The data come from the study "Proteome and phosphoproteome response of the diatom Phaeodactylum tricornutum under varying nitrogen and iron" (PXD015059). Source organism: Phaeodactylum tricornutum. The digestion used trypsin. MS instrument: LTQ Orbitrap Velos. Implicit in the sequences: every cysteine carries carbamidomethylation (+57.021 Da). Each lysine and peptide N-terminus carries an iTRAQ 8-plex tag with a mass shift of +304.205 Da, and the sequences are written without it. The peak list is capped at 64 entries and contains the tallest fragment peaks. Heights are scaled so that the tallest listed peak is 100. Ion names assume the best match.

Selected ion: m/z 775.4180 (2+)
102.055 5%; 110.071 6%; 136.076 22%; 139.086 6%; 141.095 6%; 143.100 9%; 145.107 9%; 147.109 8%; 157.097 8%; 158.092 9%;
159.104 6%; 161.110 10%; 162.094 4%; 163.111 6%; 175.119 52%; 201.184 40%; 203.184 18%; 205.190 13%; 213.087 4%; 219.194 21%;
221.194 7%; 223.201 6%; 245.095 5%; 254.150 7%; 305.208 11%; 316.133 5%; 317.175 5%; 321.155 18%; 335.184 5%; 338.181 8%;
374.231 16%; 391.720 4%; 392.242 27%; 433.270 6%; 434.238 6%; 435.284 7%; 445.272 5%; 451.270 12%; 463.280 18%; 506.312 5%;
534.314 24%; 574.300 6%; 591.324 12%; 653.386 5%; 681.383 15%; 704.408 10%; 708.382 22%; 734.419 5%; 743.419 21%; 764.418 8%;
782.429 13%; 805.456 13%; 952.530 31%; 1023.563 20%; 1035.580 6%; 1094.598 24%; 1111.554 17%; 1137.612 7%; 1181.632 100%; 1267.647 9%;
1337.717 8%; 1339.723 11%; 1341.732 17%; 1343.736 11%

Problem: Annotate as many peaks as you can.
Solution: {"136.076": "Imm-Y", "158.092": "y1-NH3", "175.119": "y1", "305.208": "whole tag", "321.155": "y2-NH3", "338.181": "y2", "392.242": "b1", "434.238": "y3-NH3", "435.284": "a2", "445.272": "b2-H2O", "451.270": "y3", "463.280": "b2", "506.312": "a3", "534.314": "b3", "591.324": "y5-CH4SO", "653.386": "a4", "681.383": "b4", "704.408": "y6-CH4SO", "743.419": "precursor-CH4SO²⁺", "764.418": "b5-H2O", "782.429": "b5", "805.456": "y7-CH4SO", "952.530": "b7", "1094.598": "y10-CH4SO"}

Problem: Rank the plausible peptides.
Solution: SAAFTLGM(+15.99)LYR
Confidence: confident

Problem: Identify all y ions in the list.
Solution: y1, y2 and y3.

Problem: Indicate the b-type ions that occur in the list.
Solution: b1, b2, b3, b4, b5 and b7.